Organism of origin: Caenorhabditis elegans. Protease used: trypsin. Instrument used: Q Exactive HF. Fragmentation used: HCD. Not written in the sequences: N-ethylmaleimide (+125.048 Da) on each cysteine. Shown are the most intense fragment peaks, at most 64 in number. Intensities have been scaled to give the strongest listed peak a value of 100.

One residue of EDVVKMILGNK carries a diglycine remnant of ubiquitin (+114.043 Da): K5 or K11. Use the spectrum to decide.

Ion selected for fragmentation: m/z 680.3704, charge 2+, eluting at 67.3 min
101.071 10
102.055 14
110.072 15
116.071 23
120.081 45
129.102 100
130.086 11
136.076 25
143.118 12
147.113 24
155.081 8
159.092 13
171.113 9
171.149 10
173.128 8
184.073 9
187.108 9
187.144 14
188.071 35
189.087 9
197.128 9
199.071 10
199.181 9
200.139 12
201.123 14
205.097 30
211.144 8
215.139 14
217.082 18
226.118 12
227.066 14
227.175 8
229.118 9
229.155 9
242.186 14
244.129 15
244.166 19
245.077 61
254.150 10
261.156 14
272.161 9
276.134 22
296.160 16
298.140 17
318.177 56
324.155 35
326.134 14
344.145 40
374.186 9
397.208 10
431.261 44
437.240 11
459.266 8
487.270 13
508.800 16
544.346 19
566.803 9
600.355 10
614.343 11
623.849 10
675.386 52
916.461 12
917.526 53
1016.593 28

Looking at y3 at 318.177, y4 at 431.261 and y6 at 675.386, the match is with K5, not with K11. The peptide is EDVVK(+114.04)MILGNK; the site is K5.

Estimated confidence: 99%
Explained peaks: a1 at 102.055; y1-H2O at 129.102; y1-NH3 at 130.086; int(LG-CO) at 143.118; y1 at 147.113; int(LG) at 171.113; int(IL-CO) at 199.181; a2 at 217.082; b2-H2O at 227.066; int(IL) at 227.175; y2-NH3 at 244.129; b2 at 245.077; y2 at 261.156; y3 at 318.177; b3-H2O at 326.134; b3 at 344.145; int(K(+114.04)M) at 374.186; y4 at 431.261; y7^2 at 459.266; int(K(+114.04)MI) at 487.270; y8^2 at 508.800; y5 at 544.346; int(K(+114.04)MIL) at 600.355; y6 at 675.386; y7 at 917.526; y8 at 1016.593